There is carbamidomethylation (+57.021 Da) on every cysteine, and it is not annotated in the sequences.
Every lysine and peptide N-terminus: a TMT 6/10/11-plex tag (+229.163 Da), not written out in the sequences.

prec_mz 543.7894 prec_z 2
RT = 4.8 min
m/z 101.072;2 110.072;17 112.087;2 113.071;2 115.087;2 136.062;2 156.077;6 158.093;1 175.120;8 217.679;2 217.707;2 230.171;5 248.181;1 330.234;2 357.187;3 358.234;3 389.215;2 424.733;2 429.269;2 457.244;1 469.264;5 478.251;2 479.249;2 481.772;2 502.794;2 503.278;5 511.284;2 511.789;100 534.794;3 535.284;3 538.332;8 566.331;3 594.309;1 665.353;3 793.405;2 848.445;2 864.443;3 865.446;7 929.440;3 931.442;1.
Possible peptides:
  QAHM[Oxidation]QAR, probability 99%
Mods: oxidation on M4; Theoretical neutral mass: 1085.5603 Da; Error: +3.6 ppm; Matched intensity: 29%; Backbone bonds with an ion: 5 of 6; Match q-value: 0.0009; Order not fixed by the main ion series: Q5-A6
Annotated peaks: 175.120 (y1+), 358.234 (b1+), 429.269 (b2+), 566.331 (b3+), 357.187 (b4++), 158.093 (y1-NH3+), 665.353 (y6-CH4SO+), 330.234 (a1+), 538.332 (a3+), 534.794 (parent-H2O++), 535.284 (parent-NH3++), 101.072 (imm. Q), 110.072 (imm. H), 112.087 (imm. R-NH3), 230.171 (whole tag)

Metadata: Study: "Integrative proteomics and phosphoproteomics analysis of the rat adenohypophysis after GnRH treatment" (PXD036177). The sample material stems from Rattus norvegicus. The sample: material: adenohypophysis; multiplexed conditions: negative control and GnRH (gonadorelin) treated. Protease for the digest: trypsin. The instrument in this experiment was Q Exactive HF; ions were fragmented by HCD.